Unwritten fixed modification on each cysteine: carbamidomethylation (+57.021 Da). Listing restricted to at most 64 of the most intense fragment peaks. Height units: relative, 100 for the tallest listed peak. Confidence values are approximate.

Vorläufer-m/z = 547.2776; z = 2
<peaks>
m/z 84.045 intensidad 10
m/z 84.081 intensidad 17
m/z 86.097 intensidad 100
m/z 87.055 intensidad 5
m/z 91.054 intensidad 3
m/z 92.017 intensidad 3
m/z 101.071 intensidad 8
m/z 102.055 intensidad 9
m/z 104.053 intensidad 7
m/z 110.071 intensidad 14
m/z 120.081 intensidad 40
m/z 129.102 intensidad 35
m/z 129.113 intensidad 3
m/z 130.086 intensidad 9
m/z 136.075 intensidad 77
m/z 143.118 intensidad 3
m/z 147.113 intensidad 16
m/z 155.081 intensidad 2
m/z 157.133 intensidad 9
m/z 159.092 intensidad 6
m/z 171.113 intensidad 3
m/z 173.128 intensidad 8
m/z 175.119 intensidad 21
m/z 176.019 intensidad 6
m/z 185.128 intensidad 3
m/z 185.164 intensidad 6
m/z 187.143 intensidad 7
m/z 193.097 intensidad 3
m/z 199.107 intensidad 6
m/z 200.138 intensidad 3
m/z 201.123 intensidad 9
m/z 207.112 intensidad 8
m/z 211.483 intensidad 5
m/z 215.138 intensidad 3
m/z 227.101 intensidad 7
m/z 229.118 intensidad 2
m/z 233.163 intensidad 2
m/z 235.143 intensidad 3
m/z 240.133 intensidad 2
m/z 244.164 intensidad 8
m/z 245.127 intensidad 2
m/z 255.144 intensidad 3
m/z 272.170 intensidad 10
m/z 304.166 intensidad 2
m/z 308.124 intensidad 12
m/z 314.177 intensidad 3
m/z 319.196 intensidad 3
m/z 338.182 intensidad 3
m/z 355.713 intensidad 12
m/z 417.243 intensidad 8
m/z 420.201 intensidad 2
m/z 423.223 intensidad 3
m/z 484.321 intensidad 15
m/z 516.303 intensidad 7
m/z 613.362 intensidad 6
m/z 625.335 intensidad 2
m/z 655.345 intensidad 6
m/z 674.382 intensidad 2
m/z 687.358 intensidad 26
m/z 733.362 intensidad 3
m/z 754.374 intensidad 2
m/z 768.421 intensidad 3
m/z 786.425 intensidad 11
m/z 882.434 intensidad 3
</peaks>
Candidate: SGYVGNMIPR
Certainty: 0.99
Monoisotopic mass: 1092.5386 Da
Explained intensity: 44%
Backbone bonds with an ion: 5 of 9
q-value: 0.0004
Explained peaks: immonium L/I = 86.097, immonium N = 87.055, immonium M = 104.053, immonium R = 129.113, immonium Y = 136.075, y1+ = 175.119, y2-NH3+ = 255.144, y2+ = 272.170, b3+ = 308.124, y4+ = 516.303, y6+ = 687.358, y7+ = 786.425

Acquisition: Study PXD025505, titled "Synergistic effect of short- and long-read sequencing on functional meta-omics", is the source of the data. Sample conditions: organism: human gut metagenome; material: feces; clinical group: healthy; extract: protein fraction from sequential DNA/RNA/protein extraction, in-gel tryptic digest. Proteolysis: trypsin. Measurements were performed with Q Exactive HF as the instrument.